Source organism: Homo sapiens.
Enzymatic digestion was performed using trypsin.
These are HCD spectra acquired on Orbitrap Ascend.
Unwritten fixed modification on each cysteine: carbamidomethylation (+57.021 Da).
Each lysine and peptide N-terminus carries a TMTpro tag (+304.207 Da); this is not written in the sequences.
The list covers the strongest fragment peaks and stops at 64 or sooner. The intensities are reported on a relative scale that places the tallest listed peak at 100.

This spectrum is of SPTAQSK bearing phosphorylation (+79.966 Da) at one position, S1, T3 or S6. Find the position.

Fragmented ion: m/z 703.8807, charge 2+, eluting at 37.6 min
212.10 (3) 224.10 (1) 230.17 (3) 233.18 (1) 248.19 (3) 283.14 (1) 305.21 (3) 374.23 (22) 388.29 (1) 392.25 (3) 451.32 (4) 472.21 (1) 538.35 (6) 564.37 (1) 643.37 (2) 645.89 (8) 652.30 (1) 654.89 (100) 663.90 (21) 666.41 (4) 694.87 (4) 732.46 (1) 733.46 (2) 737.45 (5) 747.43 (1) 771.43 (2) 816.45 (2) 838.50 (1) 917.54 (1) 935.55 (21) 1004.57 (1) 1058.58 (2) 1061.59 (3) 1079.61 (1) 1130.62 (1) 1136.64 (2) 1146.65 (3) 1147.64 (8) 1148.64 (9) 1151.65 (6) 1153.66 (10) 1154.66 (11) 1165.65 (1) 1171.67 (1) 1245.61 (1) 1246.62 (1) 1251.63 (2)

The modification sits at S1, so the peptide is S(+79.97)PTAQSK. Modification at S1 explains b1 at 472.21, y5 at 838.50 and y6 at 935.55; modification at T3 does not. y2 at 538.35, y4 at 737.45 and y6 at 935.55: consistent with S1, not with S6.

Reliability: very strong
What each peak is: 305.21 is tag ion, 451.32 is y1, 472.21 is b1, 538.35 is y2, 643.37 is b4-H3PO4, 652.30 is b3-H2O, 654.89 is precursor-H3PO4^2, 666.41 is y3, 694.87 is precursor-H2O^2, 737.45 is y4, 771.43 is b5-H3PO4, 838.50 is y5, 917.54 is y6-H2O, 935.55 is y6